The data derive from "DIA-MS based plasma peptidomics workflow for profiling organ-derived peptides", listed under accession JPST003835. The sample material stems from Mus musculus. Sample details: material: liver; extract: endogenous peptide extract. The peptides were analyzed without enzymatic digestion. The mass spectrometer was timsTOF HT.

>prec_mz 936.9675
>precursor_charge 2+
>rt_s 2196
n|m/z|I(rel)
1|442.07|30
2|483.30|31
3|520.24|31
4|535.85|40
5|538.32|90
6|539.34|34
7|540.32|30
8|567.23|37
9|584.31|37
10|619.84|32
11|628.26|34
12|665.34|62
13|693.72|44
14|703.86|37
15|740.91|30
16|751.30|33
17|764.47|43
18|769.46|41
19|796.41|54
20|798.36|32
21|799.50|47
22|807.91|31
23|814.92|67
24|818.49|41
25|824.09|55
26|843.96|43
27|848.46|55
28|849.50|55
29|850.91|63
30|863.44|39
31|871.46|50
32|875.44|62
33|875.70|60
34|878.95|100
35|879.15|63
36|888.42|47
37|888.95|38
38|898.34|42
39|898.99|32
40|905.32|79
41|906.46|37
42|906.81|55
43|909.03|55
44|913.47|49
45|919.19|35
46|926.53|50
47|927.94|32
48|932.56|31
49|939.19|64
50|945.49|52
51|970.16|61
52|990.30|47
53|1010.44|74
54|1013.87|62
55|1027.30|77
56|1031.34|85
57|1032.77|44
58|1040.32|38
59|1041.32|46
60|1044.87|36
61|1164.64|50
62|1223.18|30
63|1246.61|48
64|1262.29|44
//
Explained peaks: 538.32: b5; 1010.44: y9; 863.44: b16 2+; 628.26: y5
Candidate: VPIVEPEVLPDGDHDLE (0.90)
Modifications: none
Calculated mass: 1871.9153 Da
Error: +2.8 ppm
Matched intensity: 8%
Backbone bonds with an ion: 4 of 16
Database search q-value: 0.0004
Protein's organism: Mus musculus
Residues the ladder does not order: V1-E5, P6-V8, L9-G12, D13-L16